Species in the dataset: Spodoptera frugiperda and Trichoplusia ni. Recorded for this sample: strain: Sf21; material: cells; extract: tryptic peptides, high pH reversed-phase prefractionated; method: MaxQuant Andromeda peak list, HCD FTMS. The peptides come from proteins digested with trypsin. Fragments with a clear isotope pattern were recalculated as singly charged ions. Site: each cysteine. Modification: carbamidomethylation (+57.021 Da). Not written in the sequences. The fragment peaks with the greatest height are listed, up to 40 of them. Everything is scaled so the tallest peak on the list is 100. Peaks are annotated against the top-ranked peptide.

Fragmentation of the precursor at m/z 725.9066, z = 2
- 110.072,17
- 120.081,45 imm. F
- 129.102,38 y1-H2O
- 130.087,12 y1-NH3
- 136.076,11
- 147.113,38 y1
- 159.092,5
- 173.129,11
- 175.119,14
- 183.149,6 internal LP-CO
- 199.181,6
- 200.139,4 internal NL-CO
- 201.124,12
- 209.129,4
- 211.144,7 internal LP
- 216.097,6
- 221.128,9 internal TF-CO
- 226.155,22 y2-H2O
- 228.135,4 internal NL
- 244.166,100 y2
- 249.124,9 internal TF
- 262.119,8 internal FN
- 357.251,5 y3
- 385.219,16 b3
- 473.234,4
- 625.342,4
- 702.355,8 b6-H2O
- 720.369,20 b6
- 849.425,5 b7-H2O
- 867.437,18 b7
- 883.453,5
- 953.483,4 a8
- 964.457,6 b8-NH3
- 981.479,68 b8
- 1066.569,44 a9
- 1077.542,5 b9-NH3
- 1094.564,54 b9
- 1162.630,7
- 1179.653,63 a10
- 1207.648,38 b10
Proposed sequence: RLDFSTFNLLPK (99%)
Mods: none | Formula: C68H107N17O18 | Calculated monoisotopic mass: 1449.7980 Da | Mass error: +0.4 ppm | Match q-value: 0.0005 | Neutral mass: 1449.799 Da | Order taken from the database: R1-D3, F4-T6